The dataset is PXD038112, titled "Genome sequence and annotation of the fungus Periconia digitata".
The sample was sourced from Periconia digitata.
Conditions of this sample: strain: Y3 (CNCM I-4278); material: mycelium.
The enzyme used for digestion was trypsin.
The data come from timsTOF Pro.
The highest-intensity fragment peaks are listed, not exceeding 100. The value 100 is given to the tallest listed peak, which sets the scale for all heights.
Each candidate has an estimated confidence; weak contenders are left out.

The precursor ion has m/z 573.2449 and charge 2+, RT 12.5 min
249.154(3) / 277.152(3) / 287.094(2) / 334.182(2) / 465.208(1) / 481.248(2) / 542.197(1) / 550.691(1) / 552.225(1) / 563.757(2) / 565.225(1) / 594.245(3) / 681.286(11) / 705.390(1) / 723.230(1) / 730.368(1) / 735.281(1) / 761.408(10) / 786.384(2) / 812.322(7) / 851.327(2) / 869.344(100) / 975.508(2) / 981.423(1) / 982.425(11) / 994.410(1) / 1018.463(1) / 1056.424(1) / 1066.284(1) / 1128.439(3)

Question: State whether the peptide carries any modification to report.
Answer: Yes. The peptide carries the following: carbamidomethylation on C7.

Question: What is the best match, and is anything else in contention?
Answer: YIGMSEC[+57.0215]SAK (prob. 99%)

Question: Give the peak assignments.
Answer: a2+ at 249.154, b2+ at 277.152, b4+ at 465.208, y5+ at 594.245, b6+ at 681.286, y7+ at 812.322, y8-H2O+ at 851.327, y8+ at 869.344, y9+ at 982.425

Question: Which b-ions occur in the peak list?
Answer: b2, b4 and b6.

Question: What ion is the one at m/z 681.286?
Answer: The ion b6+ accounts for m/z 681.286: the first 6 residues (YIGMSE), charge 1+.

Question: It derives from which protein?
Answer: NADP-dependent oxidoreductase domain-containing protein (PDIGIT_LOCUS15023, A0A9W4XSD0), residues 153 to 162.